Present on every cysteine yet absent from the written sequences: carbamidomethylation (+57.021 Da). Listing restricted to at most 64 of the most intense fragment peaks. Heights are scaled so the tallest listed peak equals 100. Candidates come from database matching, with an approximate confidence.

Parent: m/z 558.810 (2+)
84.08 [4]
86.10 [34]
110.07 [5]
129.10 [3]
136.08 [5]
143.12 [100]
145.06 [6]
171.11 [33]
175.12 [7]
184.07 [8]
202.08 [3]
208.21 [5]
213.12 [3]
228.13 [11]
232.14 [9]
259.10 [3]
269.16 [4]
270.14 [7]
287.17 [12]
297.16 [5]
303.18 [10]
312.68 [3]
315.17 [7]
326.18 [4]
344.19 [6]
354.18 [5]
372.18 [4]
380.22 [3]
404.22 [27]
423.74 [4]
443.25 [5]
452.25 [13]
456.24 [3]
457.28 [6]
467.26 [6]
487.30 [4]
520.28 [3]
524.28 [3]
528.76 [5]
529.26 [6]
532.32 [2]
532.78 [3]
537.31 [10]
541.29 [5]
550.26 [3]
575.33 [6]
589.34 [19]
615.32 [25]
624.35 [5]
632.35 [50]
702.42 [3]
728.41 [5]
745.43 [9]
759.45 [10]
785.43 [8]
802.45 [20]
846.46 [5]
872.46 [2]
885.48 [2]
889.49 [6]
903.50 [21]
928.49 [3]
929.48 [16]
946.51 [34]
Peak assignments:
175.12 y(1)
232.14 y(2)
303.18 y(3)
404.22 y(4)
575.33 y(5)
632.35 y(6)
745.43 y(7)
802.45 y(8)
889.49 y(9)
946.51 y(10)
171.11 b(2)
228.13 b(3)
315.17 b(4)
372.18 b(5)
885.48 b(10)
615.32 y(6)-NH3
728.41 y(7)-NH3
785.43 y(8)-NH3
872.46 y(9)-NH3
928.49 y(10)-H2O
929.48 y(10)-NH3
297.16 b(4)-H2O
354.18 b(5)-H2O
467.26 b(6)-H2O
524.28 b(7)-H2O
143.12 a(2)
287.17 a(4)
344.19 a(5)
145.06 int(GS)
184.07 int(GSG-H2O)
202.08 int(GSG)
86.10 imm L/I
Interpretation: GIGSGLGK(carb)TAGR, 90%
Mods: carbamylation on K8; Chemical formula: C45H81N17O16; Theoretical neutral mass: 1115.6047 Da; Intensity explained: 72%; Backbone bonds with an ion: 10 of 11; Order taken from the database: G1-I2

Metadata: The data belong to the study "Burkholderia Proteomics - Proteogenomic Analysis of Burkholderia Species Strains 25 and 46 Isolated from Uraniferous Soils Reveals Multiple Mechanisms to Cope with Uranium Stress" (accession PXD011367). The origin of the sample is Burkholderia sp. H5.7(2011). Sample conditions: strain: SRS-46; genome: SAMN08567954; material: cells; treatment: untreated (no uranium); dose: 0 µM uranium; time: 1 day; medium: 4 M medium with 0.04% yeast extract. The protein sample was treated with trypsin for digestion. Which instrument? Q Exactive.